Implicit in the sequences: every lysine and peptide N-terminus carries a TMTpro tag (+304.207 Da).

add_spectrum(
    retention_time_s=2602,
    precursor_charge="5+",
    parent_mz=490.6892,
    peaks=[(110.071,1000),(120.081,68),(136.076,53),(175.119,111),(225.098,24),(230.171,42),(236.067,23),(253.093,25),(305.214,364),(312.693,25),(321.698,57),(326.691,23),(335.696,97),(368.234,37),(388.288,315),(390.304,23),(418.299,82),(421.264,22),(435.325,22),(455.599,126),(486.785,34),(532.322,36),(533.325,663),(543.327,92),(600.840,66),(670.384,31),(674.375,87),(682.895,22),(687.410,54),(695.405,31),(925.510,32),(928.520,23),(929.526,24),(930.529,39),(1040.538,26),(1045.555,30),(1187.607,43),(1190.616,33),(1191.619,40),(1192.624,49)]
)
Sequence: LDHKFDLMYAKR
Confidence: very high
Modified residues: only the fixed ones; Precursor error: -1.5 ppm; Explained intensity: 77%; Bond coverage: 9 of 11; Residues the ladder does not order: Y9-K11
Identified fragments:
110.07: imm(H)
120.08: imm(F)
136.08: imm(Y)
175.12: y1
225.10: internal-DH-28
253.09: internal-DH
305.21: whole tag
326.69: b3-18^2+
335.70: b3^2+
368.23: b4^3+
390.30: a1
418.30: b1
421.26: y4^2+
455.60: b6^3+
486.79: y5^2+
533.33: b2
543.33: y6^2+
600.84: y7^2+
670.38: b3
674.38: y8^2+
682.90: b6^2+
695.41: internal-KFD

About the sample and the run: This one is from Homo sapiens. The sample: strain: LNCaP; material: nuclear lysate. Digestion: trypsin. MS instrument: Orbitrap Exploris 480 | fragmentation: HCD.